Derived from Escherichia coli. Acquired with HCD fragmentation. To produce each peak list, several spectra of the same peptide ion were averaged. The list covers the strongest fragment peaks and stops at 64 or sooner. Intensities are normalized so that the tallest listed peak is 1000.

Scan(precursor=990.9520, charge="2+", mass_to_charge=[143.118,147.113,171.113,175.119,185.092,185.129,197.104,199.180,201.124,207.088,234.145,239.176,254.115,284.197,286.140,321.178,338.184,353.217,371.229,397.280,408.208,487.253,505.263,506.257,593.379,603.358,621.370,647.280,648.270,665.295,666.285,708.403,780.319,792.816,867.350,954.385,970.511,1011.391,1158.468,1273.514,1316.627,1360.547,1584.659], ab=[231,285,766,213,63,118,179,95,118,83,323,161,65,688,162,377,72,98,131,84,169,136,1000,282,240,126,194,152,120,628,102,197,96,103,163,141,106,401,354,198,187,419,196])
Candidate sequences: {"VALLSHSN[Deamidated]FGSSDC[Carbamidomethyl]PSSSK": 0.99}
Modifications: deamidation on N8 and carbamidomethylation on C14
Chemical formula: C82H129N23O32S
Protein match: NADP-dependent malic enzyme (maeB, P76558)
Protein positions: 629-647
Species: Escherichia coli
Order not shown by the fragments: V1-A2, S5-H6
Peak labels:
y5: 505.263
b2: 171.113
b3: 284.197
y6: 665.295
y13: 1360.547
y10: 1011.391
y3: 321.178
y11: 1158.468
y2: 234.145
y1: 147.113
a6: 593.379
a2: 143.118
y12: 1273.514
b7: 708.403
b6: 621.370
b13: 1316.627
y4: 408.208
y8: 867.350
y6-H2O: 647.280
y9: 954.385
y5-H2O: 487.253
b6-H2O: 603.358
y6-NH3: 648.270
internal LS: 201.124
internal AL: 185.129
b9: 970.511
y15^2: 792.816
y7: 780.319
b4: 397.280
internal LSH: 338.184
internal PS: 185.092